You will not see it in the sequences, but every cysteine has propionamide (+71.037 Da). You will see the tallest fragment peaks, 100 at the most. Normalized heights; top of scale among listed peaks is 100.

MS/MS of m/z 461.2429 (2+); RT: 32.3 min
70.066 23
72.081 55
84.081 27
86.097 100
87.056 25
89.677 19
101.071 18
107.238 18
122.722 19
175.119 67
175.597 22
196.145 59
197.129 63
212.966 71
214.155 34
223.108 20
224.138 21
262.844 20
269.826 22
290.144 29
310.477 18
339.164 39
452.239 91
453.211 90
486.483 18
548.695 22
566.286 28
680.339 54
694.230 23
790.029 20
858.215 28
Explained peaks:
| m/z | ion |
|---|---|
| 175.119 | y1 +R |
| 290.144 | y2 +D |
| 453.211 | y3 +Y |
| 566.286 | y4 +L |
| 680.339 | y5 +N |
| 224.138 | b2-H2O |
| 339.164 | b3-NH3 |
| 101.071 | a1 |
| 214.155 | a2 |
| 452.239 | precursor-H2O^2 |
| 86.097 | immonium L/I |
| 87.056 | immonium N |
Proposed sequence: QLNLYDR
Probability correct: 99%
Modifications: none; Calculated monoisotopic mass: 920.4716 Da; Share of listed intensity explained: 51%; Bonds covered: 5 of 6; Source protein: Succinate dehydrogenase assembly factor 2, mitochondrial (SDHAF2, Q3ZBC2); Location: 101-107; Species: Bos taurus; Order not fixed by the main ion series: Q1-L2

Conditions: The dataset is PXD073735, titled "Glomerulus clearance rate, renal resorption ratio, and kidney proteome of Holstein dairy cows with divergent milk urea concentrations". The biological material was derived from Bos taurus. Experimental condition: strain: German Holstein; material: kidney cortex and medulla; medium: total mixed ration, 15% crude protein. The proteins underwent trypsin digestion. The instrument was Q Exactive HF.